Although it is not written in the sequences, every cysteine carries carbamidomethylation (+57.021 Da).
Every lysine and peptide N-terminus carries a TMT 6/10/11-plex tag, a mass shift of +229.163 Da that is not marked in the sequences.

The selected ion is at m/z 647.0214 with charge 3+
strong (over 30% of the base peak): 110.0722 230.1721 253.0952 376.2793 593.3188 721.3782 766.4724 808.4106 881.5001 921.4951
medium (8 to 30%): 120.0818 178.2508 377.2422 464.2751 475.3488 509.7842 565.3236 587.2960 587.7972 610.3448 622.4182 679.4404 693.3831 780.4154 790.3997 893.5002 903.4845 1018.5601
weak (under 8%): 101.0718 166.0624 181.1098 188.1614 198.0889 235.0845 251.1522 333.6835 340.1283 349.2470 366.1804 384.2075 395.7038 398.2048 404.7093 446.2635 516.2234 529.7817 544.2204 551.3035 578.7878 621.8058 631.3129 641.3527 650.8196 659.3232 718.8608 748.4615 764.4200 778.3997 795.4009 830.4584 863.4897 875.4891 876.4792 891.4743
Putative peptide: FEVYLHEVMEGK
Reliability: 0.80
Neutral mass: 1938.042 Da
Fragment assignments: 376.2793 = y1; 693.3831 = y4; 921.4951 = y6; 529.7817 = y7 2+; 377.2422 = b1; 881.5001 = b5; 1018.5601 = b6; 509.7842 = b6 2+; 903.4845 = y6-H2O; 863.4897 = b5-H2O; 349.2470 = a1; 366.1804 = internal-HEV; 110.0722 = H immonium; 120.0818 = F immonium; 230.1721 = tag ion

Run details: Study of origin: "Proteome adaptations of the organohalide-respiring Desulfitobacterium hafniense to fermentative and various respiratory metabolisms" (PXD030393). Sample from Desulfitobacterium hafniense DCB-2. The sample: strain: DCB-2; material: cells; extract: OFF-Gel peptide fraction; fraction: 05. Protease used: trypsin. Instrument used: Orbitrap Fusion Lumos. Fragmentation used: HCD.